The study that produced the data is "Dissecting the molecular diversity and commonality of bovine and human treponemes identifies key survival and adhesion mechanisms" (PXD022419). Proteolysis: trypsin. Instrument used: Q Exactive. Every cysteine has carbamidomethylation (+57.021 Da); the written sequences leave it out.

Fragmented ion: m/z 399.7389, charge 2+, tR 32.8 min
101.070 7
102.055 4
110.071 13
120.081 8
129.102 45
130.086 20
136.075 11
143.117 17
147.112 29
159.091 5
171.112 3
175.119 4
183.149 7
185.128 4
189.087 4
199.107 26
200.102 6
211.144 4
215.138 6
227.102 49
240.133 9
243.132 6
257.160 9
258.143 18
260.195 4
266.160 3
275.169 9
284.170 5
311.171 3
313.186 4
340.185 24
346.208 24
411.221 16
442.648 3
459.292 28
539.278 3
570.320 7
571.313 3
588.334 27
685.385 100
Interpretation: LPEIAQK
Confidence: 99%
Modifications: none
Monoisotopic mass: 797.4647 Da
Mass error: -1.8 ppm
Intensity explained: 84%
Cleavages seen: 6 of 6
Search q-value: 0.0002
From protein: phenylalanine--tRNA ligase (HMPREF9195_00394, A0AA87TFL4)
Residues: 98-104
Stretches of unproven order: none
Fragment assignments: 685.385 y6 | 227.102 internal PE | 129.102 y1-H2O | 147.112 y1 | 459.292 y4 | 588.334 y5 | 199.107 internal PE-CO | 346.208 y3 | 340.185 b3 | 130.086 y1-NH3 | 258.143 y2-NH3 | 411.221 internal PEIA | 275.169 y2 | 257.160 y2-H2O | 183.149 a2 | 570.320 y5-H2O | 101.070 imm Q | 215.138 internal EI-CO | 243.132 internal EI | 200.102 internal AQ | 313.186 internal IAQ | 211.144 b2 | 102.055 imm E | 185.128 internal IA | 571.313 y5-NH3 | 539.278 internal PEIAQ